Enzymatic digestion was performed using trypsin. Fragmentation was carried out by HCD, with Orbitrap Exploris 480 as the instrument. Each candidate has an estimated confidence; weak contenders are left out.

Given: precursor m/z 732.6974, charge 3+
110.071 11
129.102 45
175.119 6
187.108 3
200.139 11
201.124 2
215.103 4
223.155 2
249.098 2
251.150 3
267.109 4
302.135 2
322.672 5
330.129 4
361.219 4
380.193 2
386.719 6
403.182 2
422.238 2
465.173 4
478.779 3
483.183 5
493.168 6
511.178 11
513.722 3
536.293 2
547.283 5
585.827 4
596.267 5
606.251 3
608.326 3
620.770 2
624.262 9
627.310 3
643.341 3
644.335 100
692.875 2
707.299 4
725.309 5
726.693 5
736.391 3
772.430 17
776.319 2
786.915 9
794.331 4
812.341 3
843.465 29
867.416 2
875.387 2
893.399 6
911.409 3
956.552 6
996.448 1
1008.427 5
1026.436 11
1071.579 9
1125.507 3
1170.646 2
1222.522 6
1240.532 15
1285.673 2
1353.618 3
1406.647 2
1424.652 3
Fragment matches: 175.119: y1 +R | 361.219: y3 +SV | 547.283: y5 +GE | 644.335: y6 +P | 322.672: y6^2+ | 772.430: y7 +K | 386.719: y7^2+ | 843.465: y8 +A | 422.238: y8^2+ | 956.552: y9 +I | 478.779: y9^2+ | 1071.579: y10 +D | 536.293: y10^2+ | 1170.646: y11 +V | 585.827: y11^2+ | 1285.673: y12 +D | 643.341: y12^2+ | 692.875: y13^2+ +V | 736.391: y14^2+ +S | 786.915: y15^2+ +T | 608.326: y17^3+ +HL | 511.178: b4 | 624.262: b5 +L | 725.309: b6 +T | 812.341: b7 +S | 911.409: b8 +V | 1026.436: b9 +D | 513.722: b9^2+ | 1125.507: b10 +V | 1240.532: b11 +D | 620.770: b11^2+ | 1353.618: b12 +I | 1424.652: b13 +A | 627.310: y6-17 | 493.168: b4-18 | 606.251: b5-18 | 707.299: b6-18 | 794.331: b7-18 | 893.399: b8-18 | 1008.427: b9-18 | 1222.522: b11-18 | 1406.647: b13-18 | 483.183: a4 | 596.267: a5 | 726.693: parent-18^3+ | 187.108: SV internal | 200.139: AK internal | 215.103: VD internal | 223.155: HL-28 internal | 249.098: EH-18 internal | 251.150: HL internal | 267.109: EH internal | 302.135: SVD internal | 330.129: DVD internal | 380.193: EHL internal | 403.182: TSVD internal | 110.071: immonium H
Shortlist:
- EDEHLTSVDVDIAKPGESVR (99%)
Molecular formula: C92H150N26O36 | Calculated monoisotopic mass: 2195.0706 Da | Precursor mass error: -0.1 ppm | Explained intensity: 87% | Cleavages seen: 15 of 19 | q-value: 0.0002 | Stretches of unproven order: E1-E3, G16-E17, S18-V19